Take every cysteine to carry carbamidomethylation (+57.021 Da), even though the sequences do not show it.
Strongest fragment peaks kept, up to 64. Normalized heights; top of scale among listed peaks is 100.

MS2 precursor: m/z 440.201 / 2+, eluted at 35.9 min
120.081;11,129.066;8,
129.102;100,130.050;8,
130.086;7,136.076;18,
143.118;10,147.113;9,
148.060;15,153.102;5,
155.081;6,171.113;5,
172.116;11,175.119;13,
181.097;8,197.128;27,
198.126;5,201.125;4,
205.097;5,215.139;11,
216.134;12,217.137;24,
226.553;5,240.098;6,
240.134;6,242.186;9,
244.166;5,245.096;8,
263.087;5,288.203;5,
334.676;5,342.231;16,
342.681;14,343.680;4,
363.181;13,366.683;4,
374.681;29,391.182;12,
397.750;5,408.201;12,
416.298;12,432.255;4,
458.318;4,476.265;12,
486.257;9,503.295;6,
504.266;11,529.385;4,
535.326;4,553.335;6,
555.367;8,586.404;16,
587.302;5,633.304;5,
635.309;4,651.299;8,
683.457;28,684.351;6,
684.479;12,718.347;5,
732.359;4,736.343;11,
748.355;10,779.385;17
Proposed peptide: M(+15.99)PMLKDE
Est. probability: 0.50
Other contenders: MPM(+15.99)LKDE, probability 0.40
The doubt is over which residue is modified.
From protein: Urocanate hydratase (hutU, H9UEG2) | Measured neutral mass: 878.387 Da
Assigned peaks (best match): 148.060 (y1+), 263.087 (y2+), 391.182 (y3+), 504.266 (y4+), 635.309 (y5+), 732.359 (y6+), 366.683 (y6++), 245.096 (b2+), 130.050 (y1-H2O+), 486.257 (y4-H2O+), 181.097 (b2-CH4SO+), 408.201 (precursor-CH4SO++)

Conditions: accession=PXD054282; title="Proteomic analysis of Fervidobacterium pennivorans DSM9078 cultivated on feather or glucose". Organism: Fervidobacterium pennivorans DSM 9078. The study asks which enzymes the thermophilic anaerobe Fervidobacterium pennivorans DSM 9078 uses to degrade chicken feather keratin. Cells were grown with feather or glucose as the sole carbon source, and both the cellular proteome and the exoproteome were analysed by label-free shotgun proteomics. Sample conditions: strain: DSM 9078; genome: CP003260. Digestion enzyme: trypsin. The instrument used was Orbitrap Exploris 480.